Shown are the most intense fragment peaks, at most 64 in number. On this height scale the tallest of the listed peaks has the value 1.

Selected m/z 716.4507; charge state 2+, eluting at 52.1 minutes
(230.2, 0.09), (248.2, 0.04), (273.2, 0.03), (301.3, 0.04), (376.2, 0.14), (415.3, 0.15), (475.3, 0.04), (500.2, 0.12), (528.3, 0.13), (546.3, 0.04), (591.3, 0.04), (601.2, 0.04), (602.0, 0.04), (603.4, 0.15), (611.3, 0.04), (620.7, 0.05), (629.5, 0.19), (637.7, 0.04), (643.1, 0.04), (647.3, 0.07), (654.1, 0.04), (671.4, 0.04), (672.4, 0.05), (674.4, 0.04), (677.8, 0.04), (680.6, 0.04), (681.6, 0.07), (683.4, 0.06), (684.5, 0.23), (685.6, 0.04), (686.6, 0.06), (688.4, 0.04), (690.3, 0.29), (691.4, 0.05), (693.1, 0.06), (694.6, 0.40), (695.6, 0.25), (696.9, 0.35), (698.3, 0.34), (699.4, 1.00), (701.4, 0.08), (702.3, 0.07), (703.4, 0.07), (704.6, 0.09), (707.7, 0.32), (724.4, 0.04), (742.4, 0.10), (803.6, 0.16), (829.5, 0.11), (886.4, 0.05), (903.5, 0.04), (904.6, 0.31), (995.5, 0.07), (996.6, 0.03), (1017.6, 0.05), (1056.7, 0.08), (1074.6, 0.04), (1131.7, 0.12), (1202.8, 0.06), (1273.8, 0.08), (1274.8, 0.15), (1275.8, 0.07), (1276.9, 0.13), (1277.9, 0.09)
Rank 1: [+229.1629]-ANITLSGK[+42.0106]K[+229.1629]
Certainty: almost certain
Mods: a TMT 6/10/11-plex tag on the N-terminus, acetylation on K8 and a TMT 6/10/11-plex tag on K9
Formula: C58[13C]8H116N14[15N]2O18
Theoretical neutral mass: 1430.8863 Da
Precursor error: +0.4 ppm
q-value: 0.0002
Protein match: Uncharacterized protein C11orf98 (C11orf98, E9PRG8)
Neutral mass: 1430.887 Da
Residues the ladder does not order: none
Peak assignments:
(230.2, 0.09) [none], (248.2, 0.04) [none], (273.2, 0.03) [a1], (301.3, 0.04) [b1], (376.2, 0.14) [y1], (415.3, 0.15) [b2], (475.3, 0.04) [none], (500.2, 0.12) [a3], (528.3, 0.13) [b3], (546.3, 0.04) [y2], (591.3, 0.04) [none], (601.2, 0.04) [none], (602.0, 0.04) [none], (603.4, 0.15) [y3], (611.3, 0.04) [b4-H2O], (620.7, 0.05) [none], (629.5, 0.19) [b4], (637.7, 0.04) [none], (643.1, 0.04) [none], (647.3, 0.07) [none], (654.1, 0.04) [none], (671.4, 0.04) [none], (672.4, 0.05) [y4-H2O], (674.4, 0.04) [none], (677.8, 0.04) [none], (680.6, 0.04) [none], (681.6, 0.07) [none], (683.4, 0.06) [none], (684.5, 0.23) [none], (685.6, 0.04) [none], (686.6, 0.06) [none], (688.4, 0.04) [none], (690.3, 0.29) [y4], (691.4, 0.05) [y4 isotope], (693.1, 0.06) [none], (694.6, 0.40) [none], (695.6, 0.25) [none], (696.9, 0.35) [none], (698.3, 0.34) [none], (699.4, 1.00) [none], (701.4, 0.08) [none], (702.3, 0.07) [none], (703.4, 0.07) [none], (704.6, 0.09) [none], (707.7, 0.32) [parent-H2O²⁺], (724.4, 0.04) [b5-H2O], (742.4, 0.10) [b5], (803.6, 0.16) [y5], (829.5, 0.11) [b6], (886.4, 0.05) [none], (903.5, 0.04) [none], (904.6, 0.31) [y6], (995.5, 0.07) [none], (996.6, 0.03) [none], (1017.6, 0.05) [y7], (1056.7, 0.08) [b8], (1074.6, 0.04) [none], (1131.7, 0.12) [y8], (1202.8, 0.06) [none], (1273.8, 0.08) [none], (1274.8, 0.15) [none], (1275.8, 0.07) [none], (1276.9, 0.13) [none], (1277.9, 0.09) [none]

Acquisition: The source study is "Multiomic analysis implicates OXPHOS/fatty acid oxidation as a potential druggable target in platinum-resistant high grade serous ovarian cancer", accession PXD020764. Sample source (organism): Homo sapiens. Experimental condition: material: cells; health: high grade serous ovarian cancer; extract: acetyl-lysine peptide enrichment (acetylome); multiplexed conditions: cell line pairs (platinum-sensitive and resistant), carboplatin 8 h, 24 h or vehicle, plus bridge channel. enzyme=trypsin. Instrument: Orbitrap Fusion; fragmentation: CID. Low-resolution MS/MS; allow 0.5 m/z on fragment masses.